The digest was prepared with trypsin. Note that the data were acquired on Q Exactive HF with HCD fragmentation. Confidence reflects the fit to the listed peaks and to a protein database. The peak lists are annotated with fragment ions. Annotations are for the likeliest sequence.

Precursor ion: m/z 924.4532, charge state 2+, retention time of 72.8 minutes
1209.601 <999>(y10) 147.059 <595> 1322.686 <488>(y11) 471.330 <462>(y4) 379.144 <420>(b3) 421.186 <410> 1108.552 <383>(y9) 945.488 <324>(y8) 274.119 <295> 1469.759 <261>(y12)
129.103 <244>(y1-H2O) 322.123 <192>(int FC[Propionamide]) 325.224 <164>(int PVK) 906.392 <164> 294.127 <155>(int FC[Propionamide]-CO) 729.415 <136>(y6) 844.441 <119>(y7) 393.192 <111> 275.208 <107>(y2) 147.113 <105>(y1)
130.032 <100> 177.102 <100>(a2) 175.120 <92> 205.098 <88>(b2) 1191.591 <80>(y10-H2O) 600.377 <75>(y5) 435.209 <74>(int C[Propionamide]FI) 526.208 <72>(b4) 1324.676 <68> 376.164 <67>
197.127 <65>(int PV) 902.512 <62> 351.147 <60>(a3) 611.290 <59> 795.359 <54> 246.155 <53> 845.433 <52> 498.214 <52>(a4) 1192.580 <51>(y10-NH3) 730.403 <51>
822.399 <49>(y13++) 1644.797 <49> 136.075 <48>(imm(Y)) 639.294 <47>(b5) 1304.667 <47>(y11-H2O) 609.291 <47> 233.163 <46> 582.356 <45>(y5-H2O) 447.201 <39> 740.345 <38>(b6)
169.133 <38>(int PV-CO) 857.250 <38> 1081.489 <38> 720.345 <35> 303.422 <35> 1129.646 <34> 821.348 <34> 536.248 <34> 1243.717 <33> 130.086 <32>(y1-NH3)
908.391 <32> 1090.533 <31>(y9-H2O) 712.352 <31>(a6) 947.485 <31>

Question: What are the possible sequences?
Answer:
1) GFC[Propionamide]FITYTDEEPVKK [highly likely]

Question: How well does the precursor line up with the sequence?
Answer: m/z (calc) = 924.4478; error = +5.8 ppm.

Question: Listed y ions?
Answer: y1, y2, y4, y5, y6, y7, y8, y9, y10, y11, y12 and y13.

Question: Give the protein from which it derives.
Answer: Heterogeneous nuclear ribonucleoprotein D-like (HNRNPDL, O14979), residues 275 to 289.